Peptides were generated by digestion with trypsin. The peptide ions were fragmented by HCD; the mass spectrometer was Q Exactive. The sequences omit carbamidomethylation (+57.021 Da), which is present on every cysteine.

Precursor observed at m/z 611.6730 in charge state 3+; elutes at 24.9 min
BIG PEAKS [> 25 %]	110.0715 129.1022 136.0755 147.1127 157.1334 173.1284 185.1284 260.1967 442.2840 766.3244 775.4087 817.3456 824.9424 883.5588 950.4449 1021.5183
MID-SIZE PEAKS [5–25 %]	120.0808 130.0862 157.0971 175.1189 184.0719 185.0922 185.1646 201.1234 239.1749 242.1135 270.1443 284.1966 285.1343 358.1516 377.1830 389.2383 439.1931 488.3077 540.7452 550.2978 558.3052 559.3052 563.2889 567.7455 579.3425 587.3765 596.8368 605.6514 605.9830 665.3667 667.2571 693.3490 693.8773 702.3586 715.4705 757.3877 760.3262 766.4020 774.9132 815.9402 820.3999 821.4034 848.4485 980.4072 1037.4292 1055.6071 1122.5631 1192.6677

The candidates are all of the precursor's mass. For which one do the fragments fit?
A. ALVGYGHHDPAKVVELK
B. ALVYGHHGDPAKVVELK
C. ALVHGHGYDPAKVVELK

B, ALVYGHHGDPAKVVELK.

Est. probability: 99%
Explained peaks: 110.0715 (H immonium); 129.1022 (y1-H2O); 130.0862 (y1-NH3); 136.0755 (Y immonium); 147.1127 (y1); 157.1334 (a2); 185.1284 (b2); 260.1967 (y2); 284.1966 (b3); 358.1516 (int(YGH)); 389.2383 (y3); 442.2840 (y8++); 488.3077 (y4); 550.2978 (y15+++); 587.3765 (y5); 596.8368 (y11++); 665.3667 (y12++); 693.8773 (y13++); 715.4705 (y6); 766.4020 (y14-H2O++); 775.4087 (y14++); 815.9402 (y15-H2O++); 824.9424 (y15++); 883.5588 (y8); 950.4449 (b9); 1055.6071 (y10); 1192.6677 (y11)